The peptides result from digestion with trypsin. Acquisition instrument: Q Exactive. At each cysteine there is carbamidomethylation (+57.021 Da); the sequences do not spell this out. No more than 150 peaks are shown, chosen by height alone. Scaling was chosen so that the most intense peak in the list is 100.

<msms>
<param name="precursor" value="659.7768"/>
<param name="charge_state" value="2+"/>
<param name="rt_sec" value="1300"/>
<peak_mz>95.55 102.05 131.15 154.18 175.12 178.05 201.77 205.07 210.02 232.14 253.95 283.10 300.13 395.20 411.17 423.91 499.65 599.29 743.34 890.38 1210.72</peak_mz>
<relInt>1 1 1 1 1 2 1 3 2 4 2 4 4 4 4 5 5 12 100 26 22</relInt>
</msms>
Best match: EGNQM[+15.9949]GSGFYGR
Assignment confidence: 0.99
Modified residues: oxidation on M5; Monoisotopic mass: 1317.5408 Da; Precursor mass error: -1.3 ppm; Share of listed intensity explained: 79%; Backbone bonds with an ion: 6 of 11; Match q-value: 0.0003; Order not fixed by the main ion series: E1-Q4, G6-S7, G8-F9
Fragment ions:
a1	102.05
y1	175.12
y2	232.14
b3-H2O	283.10
internal-GNQ	300.13
y3	395.20
b4-H2O	411.17
y5	599.29
y7	743.34
y8	890.38